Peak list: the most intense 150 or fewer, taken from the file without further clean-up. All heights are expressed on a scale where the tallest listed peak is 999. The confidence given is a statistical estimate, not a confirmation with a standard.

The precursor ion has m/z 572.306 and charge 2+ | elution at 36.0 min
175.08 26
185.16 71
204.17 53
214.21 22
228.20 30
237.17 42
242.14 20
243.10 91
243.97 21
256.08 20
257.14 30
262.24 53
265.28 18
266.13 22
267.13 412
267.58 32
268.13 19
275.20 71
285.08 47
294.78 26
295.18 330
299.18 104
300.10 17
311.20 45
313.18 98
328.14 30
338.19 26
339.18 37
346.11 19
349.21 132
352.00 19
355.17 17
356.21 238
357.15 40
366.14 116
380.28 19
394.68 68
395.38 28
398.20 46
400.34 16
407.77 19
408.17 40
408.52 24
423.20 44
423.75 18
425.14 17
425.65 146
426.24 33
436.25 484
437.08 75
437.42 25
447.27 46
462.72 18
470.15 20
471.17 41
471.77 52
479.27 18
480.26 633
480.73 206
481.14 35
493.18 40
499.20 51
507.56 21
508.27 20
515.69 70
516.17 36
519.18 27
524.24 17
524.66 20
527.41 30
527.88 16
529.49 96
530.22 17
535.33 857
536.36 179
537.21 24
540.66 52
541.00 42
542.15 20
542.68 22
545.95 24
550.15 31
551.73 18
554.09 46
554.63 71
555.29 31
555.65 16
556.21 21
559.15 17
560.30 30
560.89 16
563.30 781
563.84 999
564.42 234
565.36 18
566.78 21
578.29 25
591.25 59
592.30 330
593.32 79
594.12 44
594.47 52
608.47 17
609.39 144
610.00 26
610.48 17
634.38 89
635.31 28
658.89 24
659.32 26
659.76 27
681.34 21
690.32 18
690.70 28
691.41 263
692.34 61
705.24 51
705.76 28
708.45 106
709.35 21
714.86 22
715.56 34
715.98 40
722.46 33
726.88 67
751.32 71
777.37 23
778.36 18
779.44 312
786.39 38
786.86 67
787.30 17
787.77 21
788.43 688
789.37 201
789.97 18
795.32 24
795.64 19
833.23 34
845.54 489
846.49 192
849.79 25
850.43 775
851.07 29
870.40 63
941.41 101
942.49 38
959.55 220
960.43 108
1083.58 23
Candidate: ALNGPGVVSSSR
Confidence: 99%
Mods: none; Formula: C47H82N16O17; Monoisotopic mass: 1142.6044 Da; Backbone bonds with an ion: 10 of 11; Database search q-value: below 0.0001; Protein match: Zeta-carotene desaturase, chloroplastic/chromoplastic (AB1Y20_017035, A0AB34IC97); Order taken from the database: A1-L2
Fragment annotation:
y1: 175.08
b2: 185.16
y2: 262.24
b3: 299.18
b4-18: 338.19
b4-17: 339.18
y3: 349.21
b4: 356.21
b4 iso1: 357.15
y4: 436.25
y4 iso1: 437.08
y10^2+: 480.26
y5: 535.33
y5 iso1: 536.36
precursor-18^2+: 563.30
b7-17: 592.30
b7-17 iso1: 593.32
b7: 609.39
y6: 634.38
y6 iso1: 635.31
y7: 691.41
y7 iso1: 692.34
b8: 708.45
b8 iso1: 709.35
y8: 788.43
y8 iso1: 789.37
y9: 845.54
y9 iso1: 846.49
y10: 959.55
y10 iso1: 960.43

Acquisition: Source species: Prymnesium parvum. Conditions of this sample: strain: 12B1; material: lyophilized cell pellet; extract: tryptic peptides (urea/SDS lysate). Protein digestion was performed with trypsin. Tandem mass spectra were obtained on Orbitrap Fusion by means of CID fragmentation. Fragments were measured at unit resolution, so match them within 0.5 m/z.